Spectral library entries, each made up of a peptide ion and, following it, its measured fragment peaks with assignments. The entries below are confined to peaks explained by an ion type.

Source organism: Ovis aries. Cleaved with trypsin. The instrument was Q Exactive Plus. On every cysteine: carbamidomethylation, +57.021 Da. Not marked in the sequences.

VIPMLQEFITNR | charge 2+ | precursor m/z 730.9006
120.081 1000 = F immonium
1020.545 645 = y8
1248.643 593 = y10
907.463 579 = y7
201.105 578 = internal PM-CO
229.100 500 = internal PM
779.403 464 = y6
185.165 444 = a2
650.361 399 = y5
175.119 396 = y1
1151.586 268 = y9
342.183 191 = internal IPM
390.208 188 = y3
890.444 180 = y7-NH3
101.071 154 = Q immonium
215.139 140 = internal IT
213.160 136 = b2
503.291 113 = y4
211.144 102 = internal IP
242.149 100 = internal LQ
Confidence: 99%